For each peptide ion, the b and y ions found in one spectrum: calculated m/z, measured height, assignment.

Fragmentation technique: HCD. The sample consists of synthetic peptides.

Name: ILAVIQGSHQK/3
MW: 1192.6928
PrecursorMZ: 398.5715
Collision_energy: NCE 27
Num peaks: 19
147.113 80 y1+
227.175 430 b2+
275.171 120 y2+
278.646 10 y5++
298.213 140 b3+
342.675 110 y6++
397.281 130 b4+
399.217 719 y7++
412.230 110 y3+
448.751 270 y8++
484.270 559 y9++
499.262 90 y4+
510.365 10 b5+
540.812 260 y10++
556.284 999 y5+
684.342 679 y6+
797.426 789 y7+
896.495 130 y8+
967.532 30 y9+

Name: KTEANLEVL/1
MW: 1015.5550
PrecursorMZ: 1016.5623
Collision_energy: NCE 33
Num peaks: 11
132.102 33 y1+
230.150 132 b2+
231.170 66 y2+
359.193 230 b3+
360.213 11 y3+
430.230 483 b4+
544.273 307 b5+
657.357 659 b6+
786.399 999 b7+
787.420 22 y7+
885.468 692 b8+

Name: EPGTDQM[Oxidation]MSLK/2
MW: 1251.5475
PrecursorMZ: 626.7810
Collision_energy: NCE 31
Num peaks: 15
147.113 856 y1+
227.103 52 b2+
260.197 428 y2+
347.229 804 y3+
434.699 104 y7++
478.269 506 y4+
485.223 104 y8++
513.733 39 y9++
562.260 493 y10++
625.305 571 y5+
753.363 675 y6+
868.390 999 y7+
969.438 130 y8+
993.365 39 b9+
1026.459 597 y9+

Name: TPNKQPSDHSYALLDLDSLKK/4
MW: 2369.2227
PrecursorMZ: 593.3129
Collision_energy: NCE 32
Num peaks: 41
147.113 80 y1+
199.108 60 b2+
238.166 40 y4++
275.208 110 y2+
285.156 10 b5++
295.679 30 y5++
352.221 150 y6++
388.292 40 y3+
409.735 80 y7++
419.195 20 b11+++
441.246 40 b4+
442.874 20 b12+++
466.277 90 y8++
475.324 200 y4+
501.612 20 y13+++
503.241 40 b9++
546.757 80 b10++
558.337 20 y10++
569.304 90 b5+
590.351 470 y5+
601.316 10 y16+++
628.289 170 b11++
663.807 999 b12++
683.385 10 y12++
699.348 10 b19+++
703.435 260 y6+
720.349 699 b13++
724.715 20 y19+++
751.914 10 y13++
753.389 10 b7+
757.066 20 y20+++
776.891 80 b14++
818.462 549 y7+
834.405 330 b15++
868.416 30 b8+
901.470 40 y16++
931.546 130 y8+
948.460 20 b17++
1044.630 20 y9+
1092.507 10 b10+
1115.667 10 y10+

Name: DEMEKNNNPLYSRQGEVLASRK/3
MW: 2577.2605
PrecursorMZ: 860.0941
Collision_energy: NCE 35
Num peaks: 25
147.113 70 y1+
245.077 999 b2+
303.214 30 y2+
376.117 160 b3+
390.246 20 y3+
461.283 60 y4+
505.160 80 b4+
572.333 30 y10++
574.367 60 y5+
615.849 200 y11++
673.436 110 y6+
697.381 180 y12++
747.298 40 b6+
753.923 60 y13++
802.449 729 y14++
859.471 420 y15++
861.341 30 b7+
916.492 420 y16++
973.514 949 y17++
975.384 50 b8+
987.558 70 y9+
1037.561 320 y18++
1095.018 20 b19++
1102.083 250 y19++
1167.603 60 y20++

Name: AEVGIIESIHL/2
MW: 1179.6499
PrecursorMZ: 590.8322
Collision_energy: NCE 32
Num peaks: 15
201.087 999 b2+
269.161 629 y2+
300.155 110 b3+
356.205 30 y6++
357.177 230 b4+
382.245 80 y3+
412.747 20 y7++
469.277 170 y4+
470.261 90 b5+
490.792 30 y9++
598.320 340 y5+
711.404 649 y6+
824.488 130 y7+
881.509 659 y8+
980.578 250 y9+

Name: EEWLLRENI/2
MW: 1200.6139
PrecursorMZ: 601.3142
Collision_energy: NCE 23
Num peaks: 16
132.102 90 y1+
246.145 110 y2+
259.092 350 b2+
375.187 50 y3+
445.172 240 b3+
472.272 310 y7++
531.289 669 y4+
535.767 110 b8++
558.256 140 b4+
644.373 999 y5+
671.340 40 b5+
757.457 569 y6+
827.441 90 b6+
943.536 649 y7+
956.484 110 b7+
1070.526 110 b8+

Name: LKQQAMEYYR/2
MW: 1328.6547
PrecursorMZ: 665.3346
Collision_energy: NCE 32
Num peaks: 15
175.119 110 y1+
242.186 300 b2+
338.182 60 y2+
370.245 220 b3+
498.303 10 b4+
501.246 200 y3+
544.745 30 y8++
569.341 10 b5+
608.793 390 y9++
630.288 190 y4+
761.329 280 y5+
832.366 519 y6+
960.424 609 y7+
1088.483 999 y8+
1216.578 20 y9+

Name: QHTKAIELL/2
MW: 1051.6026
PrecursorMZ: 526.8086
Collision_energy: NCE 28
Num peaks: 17
132.102 732 y1+
245.186 999 y2+
266.125 225 b2+
340.198 42 b6++
367.172 84 b3+
374.229 295 y3+
404.719 169 b7++
461.261 408 b8++
462.779 225 y8++
487.313 28 y4+
566.305 56 b5+
679.389 225 b6+
686.445 113 y6+
787.492 520 y7+
808.431 450 b7+
921.515 113 b8+
924.551 70 y8+

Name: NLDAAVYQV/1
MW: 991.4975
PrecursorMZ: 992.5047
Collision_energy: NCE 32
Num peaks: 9
228.134 709 b2+
246.145 170 y2+
343.161 390 b3+
409.208 140 y3+
414.198 519 b4+
485.235 999 b5+
508.277 20 y4+
584.304 500 b6+
747.367 90 b7+

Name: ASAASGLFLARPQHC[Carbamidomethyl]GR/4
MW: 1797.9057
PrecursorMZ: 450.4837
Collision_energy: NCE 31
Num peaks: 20
159.076 250 b2+
175.119 50 y1+
230.114 60 b3+
301.151 10 b4+
365.526 20 y9+++
377.674 20 y6++
392.171 30 y3+
414.549 40 y10+++
455.725 40 y7++
471.251 20 y12+++
491.243 350 y8++
529.230 20 y4+
547.785 589 y9++
621.320 999 y10++
657.289 60 y5+
677.862 140 y11++
706.372 320 y12++
749.888 470 y13++
754.341 110 y6+
785.407 140 y14++

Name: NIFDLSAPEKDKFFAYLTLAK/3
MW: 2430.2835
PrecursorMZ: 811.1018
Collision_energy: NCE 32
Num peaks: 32
147.113 155 y1+
218.150 244 y2+
228.134 999 b2+
331.234 189 y3+
375.203 166 b3+
432.282 233 y4+
490.230 211 b4+
545.366 144 y5+
558.290 33 b10++
601.353 11 y10++
603.314 44 b5+
690.346 33 b6+
708.429 144 y6+
722.914 100 y12++
753.385 11 b13++
761.383 22 b7+
779.466 166 y7+
835.961 644 y14++
871.480 233 y15++
914.996 400 y16++
926.535 200 y8+
971.538 311 y17++
1029.051 400 y18++
1073.603 144 y9+
1102.586 910 y19++
1107.578 67 b19++
1201.698 55 y10+
1230.600 22 b11+
1316.725 78 y11+
1444.820 22 y12+
1573.862 22 y13+
1670.915 122 y14+

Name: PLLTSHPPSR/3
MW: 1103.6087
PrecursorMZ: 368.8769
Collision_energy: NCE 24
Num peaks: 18
175.119 40 y1+
211.144 180 b2+
228.632 609 y4++
297.161 120 y5++
324.228 40 b3+
325.187 90 b6++
340.677 110 y6++
359.204 270 y3+
391.201 250 y7++
425.276 20 b4+
447.743 769 y8++
456.257 999 y4+
504.285 460 y9++
512.308 40 b5+
593.315 60 y5+
649.367 70 b6+
680.347 100 y6+
781.395 110 y7+